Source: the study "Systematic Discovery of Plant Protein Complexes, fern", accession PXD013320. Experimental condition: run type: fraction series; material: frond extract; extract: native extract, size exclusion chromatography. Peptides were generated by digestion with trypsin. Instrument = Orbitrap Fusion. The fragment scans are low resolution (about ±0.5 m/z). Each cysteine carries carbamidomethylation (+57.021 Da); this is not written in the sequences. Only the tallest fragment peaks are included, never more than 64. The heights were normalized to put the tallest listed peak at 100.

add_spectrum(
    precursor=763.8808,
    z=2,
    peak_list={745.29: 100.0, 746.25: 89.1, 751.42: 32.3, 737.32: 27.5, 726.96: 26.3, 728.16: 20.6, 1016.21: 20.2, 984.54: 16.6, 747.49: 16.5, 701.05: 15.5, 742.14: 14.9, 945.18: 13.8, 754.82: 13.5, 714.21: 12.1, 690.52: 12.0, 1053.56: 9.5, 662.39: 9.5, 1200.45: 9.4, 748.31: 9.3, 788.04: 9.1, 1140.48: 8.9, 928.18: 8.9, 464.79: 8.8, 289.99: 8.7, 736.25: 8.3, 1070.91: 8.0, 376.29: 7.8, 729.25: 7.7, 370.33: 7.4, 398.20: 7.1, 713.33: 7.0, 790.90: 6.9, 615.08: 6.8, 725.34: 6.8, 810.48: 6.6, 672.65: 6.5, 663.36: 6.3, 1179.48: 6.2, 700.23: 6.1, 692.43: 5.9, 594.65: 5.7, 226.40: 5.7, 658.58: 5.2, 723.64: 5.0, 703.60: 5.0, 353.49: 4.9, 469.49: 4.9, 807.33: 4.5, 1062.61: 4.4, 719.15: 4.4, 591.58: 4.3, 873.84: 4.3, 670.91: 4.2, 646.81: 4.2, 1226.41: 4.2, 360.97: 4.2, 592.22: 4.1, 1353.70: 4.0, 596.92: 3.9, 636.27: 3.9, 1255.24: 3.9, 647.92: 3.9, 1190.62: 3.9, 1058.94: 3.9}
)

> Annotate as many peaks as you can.
289.99 is y(2), 360.97 is y(3), 737.32 is y(7), 945.18 is y(9), 1016.21 is y(10), 1200.45 is y(12), 398.20 is b(5), 928.18 is y(9)-NH3, 754.82 is precursor-H2O(2+)

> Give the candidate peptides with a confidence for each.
{"AALAALAAHSSSDADR": "very strong, 99%"}

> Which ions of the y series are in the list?
y2, y3, y7, y9, y10 and y12.